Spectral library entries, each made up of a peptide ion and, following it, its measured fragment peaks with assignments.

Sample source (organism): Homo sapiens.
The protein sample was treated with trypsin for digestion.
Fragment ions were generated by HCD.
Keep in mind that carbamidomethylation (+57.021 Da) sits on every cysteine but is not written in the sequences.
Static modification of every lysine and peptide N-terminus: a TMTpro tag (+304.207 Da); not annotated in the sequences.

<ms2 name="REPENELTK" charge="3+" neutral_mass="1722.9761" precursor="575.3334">
<productMz>1441.725 1439.731 1437.730 1435.716 1432.711 1429.707 1415.743 1413.748 1411.738 1409.733 1407.734 1403.711 1401.712 1399.716 1398.719 1396.726 1394.709 1392.702 1386.699 1384.691 1383.695 1340.694 1331.685 1330.669 1291.683 1273.675 1255.659 1245.673 1229.666 1172.625 1144.623 1134.640 1059.538 1042.512 1031.546 930.498 913.468 908.536 816.456 799.429 797.929 796.428 794.492 784.935 784.434 782.428 781.929 781.434 775.924 775.423 773.419 767.416 747.913 747.476 746.411 738.900 723.374 722.373 710.391 701.877 665.452 646.344 637.340 623.342 615.334 607.347 590.359 586.816 573.332 572.819 569.660 562.364 552.368 545.338 530.273 521.759 516.276 505.296 483.243 470.187 465.753 461.316 451.321 444.290 417.244 408.732 404.283 394.733 388.289 305.215 295.683 291.183 290.184 281.686 244.092 233.182 231.162 230.171 227.102 147.113</productMz>
<abundance>6 6 6 6 9 8 18 34 25 25 14 37 35 13 5 7 6 7 9 9 4 4 6 4 9 10 5 13 8 13 11 10 28 14 16 6 9 9 8 20 5 5 7 75 71 100 70 27 16 9 15 5 17 7 11 5 7 6 18 5 21 14 10 5 6 6 11 16 40 9 7 5 56 4 39 5 36 5 5 6 8 7 35 8 4 11 5 12 8 14 5 5 4 14 5 8 5 18 5 6</abundance>
<label>"" "" "" "" "" "" "" "" "" "" "" "" "" "" "" "" "" "" "" "" "" "" "" "" "" "b8" "b8-H2O" "y8-H2O" "" "b7" "a7" "y7" "b6" "b6-NH3" "a6" "b5" "b5-NH3" "y5" "b4" "b4-NH3" "" "" "y4" "" "" "" "" "" "" "" "" "" "" "" "" "" "" "" "" "" "y3" "" "b8²⁺" "y8-H2O²⁺" "" "" "b2" "b7²⁺" "b2-NH3" "" "p-NH3³⁺" "a2" "y2" "" "b6²⁺" "b6-NH3²⁺" "" "" "" "internal EPEN" "b5²⁺" "b1" "y1" "" "" "b4²⁺" "" "" "" "whole tag" "b2²⁺" "" "" "" "" "" "b1²⁺" "" "" ""</label>
</ms2>
Chance of being right: 99%

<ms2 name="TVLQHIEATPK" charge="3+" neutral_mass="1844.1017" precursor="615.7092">
<productMz>1125.655 1099.638 962.584 883.532 874.496 855.536 849.500 844.994 831.489 746.473 745.472 720.458 718.479 702.445 668.444 649.421 640.371 635.441 631.412 618.414 618.355 617.405 605.399 598.851 590.420 588.363 563.332 548.373 547.369 505.331 504.307 498.812 487.321 484.814 477.336 451.321 451.235 442.270 433.757 433.265 428.273 420.278 419.760 406.263 393.254 392.249 391.246 388.288 380.190 379.208 362.182 319.209 314.171 309.712 305.215 274.690 251.150 249.098 243.134 242.150 233.180 230.171 223.155 221.103 215.139 175.119 136.076 110.071</productMz>
<abundance>1 1 4 6 1 2 12 1 5 79 3 8 7 2 1 9 2 5 2 31 2 1 1 3 2 1 11 54 2 22 1 6 2 3 2 14 1 26 3 2 6 2 2 6 1 1 1 3 1 1 3 1 1 3 4 2 4 2 3 2 1 5 5 2 1 1 3 100</abundance>
<label>"b7" "y7" "y6" "b5" "" "a5" "y5" "" "y5-H2O" "b4" "" "y4" "a4" "y4-H2O" "" "y3" "b9-H2O²⁺" "" "y3-H2O" "b3" "" "" "" "b8²⁺" "a3" "" "b7²⁺" "y2" "" "b2" "" "b6²⁺" "b2-H2O" "" "a2" "y1" "" "b5²⁺" "b5-NH3²⁺" "b5-H2O²⁺" "" "" "" "b1" "" "" "" "" "internal HIE" "internal LQH" "internal HIE-H2O" "" "internal IEA" "" "whole tag" "y2²⁺" "internal HI" "" "internal IE" "internal LQ" "" "" "internal HI-CO" "" "internal IE-CO" "" "" "immonium H"</label>
</ms2>
Chance of being right: 99%